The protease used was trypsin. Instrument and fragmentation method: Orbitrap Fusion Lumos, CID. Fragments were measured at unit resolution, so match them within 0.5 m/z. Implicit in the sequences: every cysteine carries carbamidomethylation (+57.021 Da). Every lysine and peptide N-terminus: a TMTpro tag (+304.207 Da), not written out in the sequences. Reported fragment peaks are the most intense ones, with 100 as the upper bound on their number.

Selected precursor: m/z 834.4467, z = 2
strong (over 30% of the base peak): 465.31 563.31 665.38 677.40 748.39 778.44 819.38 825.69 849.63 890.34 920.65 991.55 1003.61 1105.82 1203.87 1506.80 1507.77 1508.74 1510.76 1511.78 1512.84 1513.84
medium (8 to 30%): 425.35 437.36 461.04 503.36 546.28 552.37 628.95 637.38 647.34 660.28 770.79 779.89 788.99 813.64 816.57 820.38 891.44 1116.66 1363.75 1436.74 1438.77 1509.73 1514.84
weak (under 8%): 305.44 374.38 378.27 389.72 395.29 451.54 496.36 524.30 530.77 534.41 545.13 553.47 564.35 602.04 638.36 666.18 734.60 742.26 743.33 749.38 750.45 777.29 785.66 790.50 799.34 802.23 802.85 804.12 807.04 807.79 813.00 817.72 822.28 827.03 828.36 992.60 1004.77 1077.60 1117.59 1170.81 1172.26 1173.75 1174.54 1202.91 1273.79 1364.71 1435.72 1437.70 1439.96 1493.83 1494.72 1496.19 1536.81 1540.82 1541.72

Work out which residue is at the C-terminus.
R (arginine).

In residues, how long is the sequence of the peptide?
Residues: 13.

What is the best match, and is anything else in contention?
CSILAAANPAYGR
P(correct): 0.99
Also possible: none

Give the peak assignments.
- y3, 395.29
- y5, 563.31
- y6, 677.40
- y7, 748.39
- y8, 819.38
- y9, 890.34
- y10, 1003.61
- y11, 1116.66
- y12, 1203.87
- b1, 465.31
- b2, 552.37
- b3, 665.38
- b4, 778.44
- b5, 849.63
- b6, 920.65
- b7, 991.55
- b10, 1273.79
- b11, 1436.74
- b12, 1493.83
- y3-NH3, 378.27
- y5-NH3, 546.28
- y6-NH3, 660.28
- b2-H2O, 534.41
- b3-H2O, 647.34
- a1, 437.36
- a2, 524.30
- a3, 637.38
- a4, 750.45
- precursor-H2O^2, 825.69
- b2+i, 553.47
- y5+i, 564.35
- b3+i, 666.18
- y7+i, 749.38
- y8+i, 820.38
- y9+i, 891.44
- b7+i, 992.60
- y10+i, 1004.77
- y11+i, 1117.59
- b11+i, 1437.70
- b12+i, 1494.72

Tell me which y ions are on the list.
y3, y5, y6, y7, y8, y9, y10, y11 and y12.

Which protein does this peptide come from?
DNA replication licensing factor MCM7 (MCM7, P33993), residues 482 to 494.

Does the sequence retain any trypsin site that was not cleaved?
Zero missed sites.

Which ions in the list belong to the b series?
b1, b2, b3, b4, b5, b6, b7, b10, b11 and b12.